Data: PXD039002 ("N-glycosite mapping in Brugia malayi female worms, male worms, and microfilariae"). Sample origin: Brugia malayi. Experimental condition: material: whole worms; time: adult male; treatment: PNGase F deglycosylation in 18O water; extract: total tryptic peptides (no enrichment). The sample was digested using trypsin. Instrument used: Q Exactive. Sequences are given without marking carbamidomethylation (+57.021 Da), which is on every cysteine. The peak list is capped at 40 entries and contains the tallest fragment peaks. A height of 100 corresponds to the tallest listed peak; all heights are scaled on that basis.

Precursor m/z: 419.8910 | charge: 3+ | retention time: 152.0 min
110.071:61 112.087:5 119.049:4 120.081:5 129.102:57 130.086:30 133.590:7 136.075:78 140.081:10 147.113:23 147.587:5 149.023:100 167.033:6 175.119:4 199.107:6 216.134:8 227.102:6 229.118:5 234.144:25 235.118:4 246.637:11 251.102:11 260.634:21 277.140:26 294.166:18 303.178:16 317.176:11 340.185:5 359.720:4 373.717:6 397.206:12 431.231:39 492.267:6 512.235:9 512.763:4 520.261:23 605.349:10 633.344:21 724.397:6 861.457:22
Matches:
1. HRPELIDYSK [0.99]
Elemental formula: C56H88N16O17
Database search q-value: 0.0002
Identified fragments:
110.071,immonium H
112.087,immonium R-NH3
129.102,y1-H2O
130.086,y1-NH3
136.075,immonium Y
147.113,y1
147.587,b2 2+
199.107,y3 2+
216.134,y2-H2O
227.102,int PE
229.118,int ID
234.144,y2
251.102,int YS
260.634,b4 2+
277.140,b2-NH3
294.166,b2
317.176,b5 2+
340.185,int PEL
373.717,b6 2+
397.206,y3
431.231,b7 2+
492.267,a4
512.235,y4
512.763,b8 2+
520.261,b4
605.349,a5
633.344,b5
861.457,b7